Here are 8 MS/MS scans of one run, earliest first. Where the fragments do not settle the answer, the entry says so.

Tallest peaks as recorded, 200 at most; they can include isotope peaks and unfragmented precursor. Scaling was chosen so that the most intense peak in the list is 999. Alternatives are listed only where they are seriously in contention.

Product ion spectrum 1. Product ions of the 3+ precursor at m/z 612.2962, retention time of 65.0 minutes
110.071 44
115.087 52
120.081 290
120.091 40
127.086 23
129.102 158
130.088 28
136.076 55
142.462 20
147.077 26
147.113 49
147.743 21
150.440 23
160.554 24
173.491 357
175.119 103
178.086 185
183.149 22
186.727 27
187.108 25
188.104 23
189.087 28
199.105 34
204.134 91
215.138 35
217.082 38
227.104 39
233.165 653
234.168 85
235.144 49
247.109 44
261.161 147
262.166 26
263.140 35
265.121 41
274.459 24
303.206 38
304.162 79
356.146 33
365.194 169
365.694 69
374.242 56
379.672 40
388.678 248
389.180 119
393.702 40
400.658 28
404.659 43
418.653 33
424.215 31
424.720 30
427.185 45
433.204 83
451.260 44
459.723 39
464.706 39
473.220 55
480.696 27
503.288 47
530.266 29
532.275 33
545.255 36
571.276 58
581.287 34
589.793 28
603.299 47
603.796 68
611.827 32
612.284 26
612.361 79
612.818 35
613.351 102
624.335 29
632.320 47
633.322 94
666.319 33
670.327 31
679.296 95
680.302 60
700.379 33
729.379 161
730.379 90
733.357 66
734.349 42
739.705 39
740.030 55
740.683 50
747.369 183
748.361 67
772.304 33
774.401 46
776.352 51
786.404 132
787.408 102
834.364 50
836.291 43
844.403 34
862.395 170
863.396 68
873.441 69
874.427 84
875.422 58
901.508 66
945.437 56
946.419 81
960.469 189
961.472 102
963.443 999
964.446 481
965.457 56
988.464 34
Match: FSK(+58.01)EEPVSSGPEEAVGK
Confidence: moderate, 70%
Alternative assignments: none close
Matched peaks:
120.08,Imm-F
129.10,y1-H2O
130.09,y1-NH3
147.11,y1
187.11,y2-NH3
204.13,y2
303.21,y3
356.15,internal-EEP
365.19,y7++
365.69,y7++ 13C
374.24,y4
379.67,b6-H2O++
388.68,b6++
389.18,b6++ 13C
393.70,y8++
427.19,internal-PEEA
473.22,b8-NH3++
503.29,y5
530.27,y11++
632.32,y6
679.30,b5
680.30,b5 13C
729.38,y7
730.38,y7 13C
776.35,b6
786.40,y8
787.41,y8 13C
844.40,y16++
873.44,y9
945.44,b8-NH3
960.47,y10
961.47,y10 13C

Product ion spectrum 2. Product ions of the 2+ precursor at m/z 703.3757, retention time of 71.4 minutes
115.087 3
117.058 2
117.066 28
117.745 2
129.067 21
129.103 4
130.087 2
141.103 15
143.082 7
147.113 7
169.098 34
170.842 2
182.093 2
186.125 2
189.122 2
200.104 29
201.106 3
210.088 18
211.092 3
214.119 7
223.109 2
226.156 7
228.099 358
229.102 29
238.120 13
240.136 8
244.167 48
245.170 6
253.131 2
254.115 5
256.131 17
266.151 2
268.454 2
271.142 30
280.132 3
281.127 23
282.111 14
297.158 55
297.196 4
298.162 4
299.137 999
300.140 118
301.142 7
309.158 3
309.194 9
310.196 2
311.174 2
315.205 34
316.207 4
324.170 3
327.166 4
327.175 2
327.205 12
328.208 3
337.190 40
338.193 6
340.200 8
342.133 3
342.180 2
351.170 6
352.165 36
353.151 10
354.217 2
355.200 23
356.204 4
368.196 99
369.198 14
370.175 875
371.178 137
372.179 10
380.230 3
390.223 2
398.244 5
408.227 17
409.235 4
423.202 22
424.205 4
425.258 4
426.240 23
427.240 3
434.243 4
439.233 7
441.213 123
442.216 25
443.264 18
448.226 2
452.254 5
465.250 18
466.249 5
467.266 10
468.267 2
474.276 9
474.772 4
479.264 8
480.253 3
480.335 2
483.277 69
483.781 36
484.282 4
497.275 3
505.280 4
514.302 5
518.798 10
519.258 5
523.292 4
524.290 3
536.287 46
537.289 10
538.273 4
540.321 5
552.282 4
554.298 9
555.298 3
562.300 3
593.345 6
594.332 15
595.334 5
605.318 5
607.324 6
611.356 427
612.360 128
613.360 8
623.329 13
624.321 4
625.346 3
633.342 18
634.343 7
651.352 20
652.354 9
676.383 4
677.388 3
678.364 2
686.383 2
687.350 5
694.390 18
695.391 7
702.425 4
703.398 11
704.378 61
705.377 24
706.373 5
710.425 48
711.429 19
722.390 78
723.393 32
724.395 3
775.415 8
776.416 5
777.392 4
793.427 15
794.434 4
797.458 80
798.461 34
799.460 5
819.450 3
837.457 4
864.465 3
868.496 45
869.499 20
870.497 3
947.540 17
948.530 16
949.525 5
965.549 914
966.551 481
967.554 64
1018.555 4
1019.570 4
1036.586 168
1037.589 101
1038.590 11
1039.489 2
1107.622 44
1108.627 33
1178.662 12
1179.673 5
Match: (+27.99)-AQAAAPASVPAQAPK
Confidence: high, 85%
Alternative assignments: none close
Mods: formylation on the N-terminus; Calculated mass: 1404.7361 Da; From protein: Large ribosomal subunit protein eL29 (RPL29, P47914); Position in protein: 135-149; Residues whose order the peaks leave open: A1-Q2
Matched peaks:
115.09,internal-AA-CO
129.10,y1-H2O
130.09,y1-NH3
141.10,internal-AP-CO
143.08,internal-AA
147.11,y1
169.10,internal-AP
200.10,a2
201.11,a2 13C
210.09,b2-H2O
211.09,b2-H2O 13C
214.12,internal-AAA
226.16,y2-H2O
228.10,b2
229.10,b2 13C
238.12,internal-PAS-H2O
240.14,internal-AAP
244.17,y2
245.17,y2 13C
256.13,internal-PAS
271.14,a3
281.13,b3-H2O
282.11,b3-NH3
297.16,internal-PAQ
297.20,y3-H2O
298.16,internal-PAQ 13C
299.14,b3
300.14,b3 13C
301.14,b3 13C2
311.17,internal-AAAP
315.21,y3
316.21,y3 13C
342.18,a4
352.17,b4-H2O
353.15,b4-NH3
355.20,internal-PASV
356.20,internal-PASV 13C
368.20,internal-PAQA
369.20,internal-PAQA 13C
370.18,b4
371.18,b4 13C
372.18,b4 13C2
390.22,y8-H2O++
423.20,b5-H2O
424.21,b5-H2O 13C
426.24,y4-NH3
427.24,y4-NH3 13C
441.21,b5
442.22,b5 13C
443.26,y4
452.25,internal-PASVP
465.25,internal-PAQAP
466.25,internal-PAQAP 13C
474.28,y10-H2O++
483.28,y10++
483.78,y10++ 13C
484.28,y10++ 13C2
497.28,y5-NH3
514.30,y5
518.80,y11++
523.29,internal-PASVPA
594.33,y6-NH3
595.33,y6-NH3 13C
611.36,y6
612.36,y6 13C
613.36,y6 13C2
710.43,y7
711.43,y7 13C
777.39,b9-H2O
797.46,y8
798.46,y8 13C
799.46,y8 13C2
868.50,y9
869.50,y9 13C
870.50,y9 13C2
947.54,y10-H2O
948.53,y10-NH3
949.53,y10-NH3 13C
965.55,y10
966.55,y10 13C
967.55,y10 13C2
1036.59,y11
1037.59,y11 13C
1038.59,y11 13C2
1107.62,y12
1108.63,y12 13C
1178.66,y13
1179.67,y13 13C

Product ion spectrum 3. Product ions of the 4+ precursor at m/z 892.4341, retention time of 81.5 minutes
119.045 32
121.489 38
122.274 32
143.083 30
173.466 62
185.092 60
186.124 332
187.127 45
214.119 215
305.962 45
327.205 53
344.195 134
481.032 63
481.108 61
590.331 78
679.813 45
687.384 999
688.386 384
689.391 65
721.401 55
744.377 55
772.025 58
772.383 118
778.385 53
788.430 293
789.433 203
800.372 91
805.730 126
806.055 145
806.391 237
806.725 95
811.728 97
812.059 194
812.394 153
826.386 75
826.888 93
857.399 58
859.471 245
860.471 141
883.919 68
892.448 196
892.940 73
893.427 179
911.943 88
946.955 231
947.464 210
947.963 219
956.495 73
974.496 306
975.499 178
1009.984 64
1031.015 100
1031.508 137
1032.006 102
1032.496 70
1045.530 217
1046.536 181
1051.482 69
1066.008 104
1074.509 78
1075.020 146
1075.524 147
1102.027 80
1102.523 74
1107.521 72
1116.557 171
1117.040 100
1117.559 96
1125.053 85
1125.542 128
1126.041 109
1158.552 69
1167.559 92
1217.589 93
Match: NVLSDSRPAM(+15.99)APGS(+27.99)SHLGAPASTTTAADATPSGSLAR
Confidence: very low, 15%
Alternative assignments: NVLSDSRPAM(+15.99)APGSS(+27.99)HLGAPASTTTAADATPSGSLAR, very low, 15%
The peaks do not settle the modification site.
Matched peaks (best match):
143.08,internal-AA
185.09,internal-PS
186.12,a2
187.13,a2 13C
214.12,b2
327.21,b3
344.20,y7++
590.33,y6
687.38,y7
688.39,y7 13C
689.39,y7 13C2
772.38,b7
788.43,y8
789.43,y8 13C
826.39,b16++
826.89,b16++ 13C
859.47,y9
860.47,y9 13C
946.96,b19++
947.46,b19++ 13C
947.96,b19++ 13C2
956.50,y10-H2O
974.50,y10
975.50,y10 13C
1031.02,b21++
1031.51,b21++ 13C
1032.01,b21++ 13C2
1045.53,y11
1046.54,y11 13C
1066.01,b22-NH3++
1074.51,b22++
1116.56,y12
1117.56,y12 13C
1125.05,b23++
1158.55,b11
1217.59,b25-NH3++

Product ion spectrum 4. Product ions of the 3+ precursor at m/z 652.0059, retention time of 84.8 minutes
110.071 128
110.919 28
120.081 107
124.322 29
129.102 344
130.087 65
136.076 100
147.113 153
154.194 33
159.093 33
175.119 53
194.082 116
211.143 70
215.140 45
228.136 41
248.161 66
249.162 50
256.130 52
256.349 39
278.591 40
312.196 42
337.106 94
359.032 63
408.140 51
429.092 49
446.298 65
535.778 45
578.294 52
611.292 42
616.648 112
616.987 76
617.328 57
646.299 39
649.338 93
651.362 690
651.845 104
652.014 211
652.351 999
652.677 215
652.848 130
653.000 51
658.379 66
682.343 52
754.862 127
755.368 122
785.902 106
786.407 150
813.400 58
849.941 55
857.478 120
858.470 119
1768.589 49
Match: (+27.99)-GGLKGSEVGFHGAAPDISVK
Confidence: very low, 35%
Alternative assignments: none close
Matched peaks:
110.07,Imm-H
120.08,Imm-F
129.10,y1-H2O
130.09,y1-NH3
147.11,y1
215.14,y4-NH3++
228.14,a3
256.13,b3
446.30,y4
649.34,y13++
658.38,y6
754.86,b16++
755.37,b16++ 13C
785.90,y16++
786.41,y16++ 13C
813.40,b9
849.94,y17++
857.48,y9

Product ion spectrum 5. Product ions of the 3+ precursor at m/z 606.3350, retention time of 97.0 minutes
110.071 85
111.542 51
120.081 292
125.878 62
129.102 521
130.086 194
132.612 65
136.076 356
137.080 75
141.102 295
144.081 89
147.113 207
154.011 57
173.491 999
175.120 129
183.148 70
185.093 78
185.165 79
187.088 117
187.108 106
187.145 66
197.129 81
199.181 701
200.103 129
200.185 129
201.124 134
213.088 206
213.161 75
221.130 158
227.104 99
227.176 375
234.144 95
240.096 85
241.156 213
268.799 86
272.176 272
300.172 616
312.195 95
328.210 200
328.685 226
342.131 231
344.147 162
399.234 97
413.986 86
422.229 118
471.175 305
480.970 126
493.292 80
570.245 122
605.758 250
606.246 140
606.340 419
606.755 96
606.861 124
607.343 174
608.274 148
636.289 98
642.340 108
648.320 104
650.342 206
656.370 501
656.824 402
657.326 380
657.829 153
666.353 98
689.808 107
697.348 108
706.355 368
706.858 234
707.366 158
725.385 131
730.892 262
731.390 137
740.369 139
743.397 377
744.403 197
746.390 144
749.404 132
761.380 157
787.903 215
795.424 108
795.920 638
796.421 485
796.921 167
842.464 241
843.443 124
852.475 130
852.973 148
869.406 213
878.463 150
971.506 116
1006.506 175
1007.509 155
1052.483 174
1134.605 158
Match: IIVDELKQEVIS(+27.99)TSSK
Confidence: moderate, 80%
Alternative assignments: IIVDELKQEVISTS(+27.99)SK, very low, 5%
The peaks do not settle the modification site.
From protein: Small ribosomal subunit protein RACK1 (RACK1, P63244); Position in protein: 265-280
Matched peaks (best match):
129.10,y1-H2O
130.09,y1-NH3
147.11,y1
199.18,a2
200.19,a2 13C
227.18,b2
234.14,y2
344.15,internal-VDE
422.23,y4
606.34,precursor+++
650.34,y6
746.39,y13++
749.40,y7
795.92,y14++
796.42,y14++ 13C
796.92,y14++ 13C2
843.44,y15-H2O++
852.48,y15++
852.97,y15++ 13C
878.46,y8
1006.51,y9
1007.51,y9 13C
1134.61,y10

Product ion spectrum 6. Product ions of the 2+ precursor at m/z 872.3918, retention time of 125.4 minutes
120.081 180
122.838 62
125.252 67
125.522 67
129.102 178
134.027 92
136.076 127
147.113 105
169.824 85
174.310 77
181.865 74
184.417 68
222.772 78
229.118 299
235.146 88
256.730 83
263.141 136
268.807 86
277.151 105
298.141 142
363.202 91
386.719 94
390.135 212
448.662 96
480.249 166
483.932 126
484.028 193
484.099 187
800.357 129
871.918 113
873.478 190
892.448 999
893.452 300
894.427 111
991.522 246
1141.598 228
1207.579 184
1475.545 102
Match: IDC(+58.01)FSEVPTS(+27.99)VFGEK
Confidence: moderate, 65%
Alternative assignments: IDC(+58.01)FSEVPT(+27.99)SVFGEK, very low, 25%
The peaks do not settle the modification site.
From protein: Nucleolar protein 56 (NOP56, O00567); Position in protein: 382-396
Matched peaks (best match):
120.08,Imm-F
129.10,y1-H2O
147.11,y1
229.12,b2
390.14,b3
480.25,y4
892.45,y8
893.45,y8 13C
991.52,y9
1207.58,y11

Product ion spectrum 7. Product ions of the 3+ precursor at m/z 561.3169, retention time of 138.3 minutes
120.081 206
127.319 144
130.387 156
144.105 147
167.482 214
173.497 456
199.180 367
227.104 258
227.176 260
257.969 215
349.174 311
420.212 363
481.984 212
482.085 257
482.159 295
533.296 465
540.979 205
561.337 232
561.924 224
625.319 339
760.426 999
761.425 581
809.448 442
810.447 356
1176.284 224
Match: ILDPEGLALGAVIAS(+27.99)SK
Confidence: very low, 20%
Alternative assignments: ILDPEGLALGAVIASS(+27.99)K, very low, 20%
The peaks do not settle the modification site.
Matched peaks (best match):
199.18,a2
227.10,internal-PE
227.18,b2
349.17,y3
420.21,y4
533.30,y5
625.32,b6
760.43,y8
761.43,y8 13C
809.45,b8
810.45,b8 13C

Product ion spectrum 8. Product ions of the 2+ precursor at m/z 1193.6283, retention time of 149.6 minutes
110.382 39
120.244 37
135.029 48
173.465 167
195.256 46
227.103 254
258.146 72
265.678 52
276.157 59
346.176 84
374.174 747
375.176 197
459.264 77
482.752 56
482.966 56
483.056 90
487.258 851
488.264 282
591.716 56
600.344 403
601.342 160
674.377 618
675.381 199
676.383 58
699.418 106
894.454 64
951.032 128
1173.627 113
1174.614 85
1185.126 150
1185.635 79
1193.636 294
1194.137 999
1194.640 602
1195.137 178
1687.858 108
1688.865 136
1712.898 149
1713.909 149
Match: (+27.99)-TPFLLVGTQIDLRDDPSTIEK
Confidence: low, 40%
Alternative assignments: none close
Matched peaks:
227.10,b2
258.15,y2-H2O
276.16,y2
346.18,a3
374.17,b3
375.18,b3 13C
459.26,a4
487.26,b4
488.26,b4 13C
600.34,b5
601.34,b5 13C
674.38,y6
675.38,y6 13C
676.38,y6 13C2
699.42,b6
1173.63,y10
1185.13,precursor-NH3++
1185.64,precursor-NH3++ 13C
1193.64,precursor++
1687.86,y15
1688.87,y15 13C
1712.90,b15
1713.91,b15 13C

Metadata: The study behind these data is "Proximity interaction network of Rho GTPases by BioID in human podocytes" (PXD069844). Source organism: Homo sapiens. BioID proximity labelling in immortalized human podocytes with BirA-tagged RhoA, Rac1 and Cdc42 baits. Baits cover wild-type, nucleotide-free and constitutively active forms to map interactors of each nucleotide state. The sample: material: immortalized podocytes, streptavidin pulldown; treatment: BioID bait Cdc42; genotype: wild type. Proteolytic enzyme: trypsin. Instrument | Orbitrap Fusion.